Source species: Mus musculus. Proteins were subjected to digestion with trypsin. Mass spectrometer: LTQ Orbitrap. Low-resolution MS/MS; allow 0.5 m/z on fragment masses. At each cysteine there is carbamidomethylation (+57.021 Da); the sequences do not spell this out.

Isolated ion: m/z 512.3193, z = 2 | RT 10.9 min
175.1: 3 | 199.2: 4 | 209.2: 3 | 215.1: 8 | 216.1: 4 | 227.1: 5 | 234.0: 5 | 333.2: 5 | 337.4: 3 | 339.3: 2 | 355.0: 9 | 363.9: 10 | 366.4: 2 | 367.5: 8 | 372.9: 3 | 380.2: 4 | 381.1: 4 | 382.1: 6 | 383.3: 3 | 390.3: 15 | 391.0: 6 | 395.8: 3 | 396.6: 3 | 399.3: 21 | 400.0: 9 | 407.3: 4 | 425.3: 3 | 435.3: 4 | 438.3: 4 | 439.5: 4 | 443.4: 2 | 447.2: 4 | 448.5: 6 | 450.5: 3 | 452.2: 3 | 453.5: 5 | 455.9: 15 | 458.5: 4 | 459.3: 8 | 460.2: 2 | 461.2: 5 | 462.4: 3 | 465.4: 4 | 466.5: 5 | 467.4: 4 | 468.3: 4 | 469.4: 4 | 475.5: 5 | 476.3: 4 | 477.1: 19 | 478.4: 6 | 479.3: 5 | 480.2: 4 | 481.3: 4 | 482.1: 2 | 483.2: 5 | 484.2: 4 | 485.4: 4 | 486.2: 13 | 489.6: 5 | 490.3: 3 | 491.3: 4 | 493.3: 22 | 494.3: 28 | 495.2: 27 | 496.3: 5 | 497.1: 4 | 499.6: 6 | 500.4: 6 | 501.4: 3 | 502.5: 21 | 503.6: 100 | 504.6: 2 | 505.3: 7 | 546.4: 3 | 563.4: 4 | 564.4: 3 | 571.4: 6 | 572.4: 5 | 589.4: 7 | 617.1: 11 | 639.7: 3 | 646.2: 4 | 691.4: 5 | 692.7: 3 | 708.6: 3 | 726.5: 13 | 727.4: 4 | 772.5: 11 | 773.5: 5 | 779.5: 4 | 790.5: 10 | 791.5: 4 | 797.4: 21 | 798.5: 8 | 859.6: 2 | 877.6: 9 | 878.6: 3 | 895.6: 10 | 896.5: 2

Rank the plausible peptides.
LLAHQKVSK (confident)

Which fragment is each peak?
a2 199.2
b2-H2O 209.2
y3 333.2
y6^2 363.9
y7^2 399.3
b4 435.3
y4-H2O 443.4
y8^2 455.9
precursor-H2O^2 503.6
b5-NH3 546.4
b5 563.4
y5 589.4
y6 726.5
y6 isotope 727.4
b7-H2O 772.5
y7-H2O 779.5
b7 790.5
b7 isotope 791.5
y7 797.4
y7 isotope 798.5
b8-H2O 859.6
b8 877.6
b8 isotope 878.6

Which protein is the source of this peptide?
ATP-dependent 6-phosphofructokinase, liver type (Pfkl, P12382), residues 387 to 395.

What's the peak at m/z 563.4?
Assignment for m/z 563.4: b5, i.e. the first 5 residues (LLAHQ), charge 1+.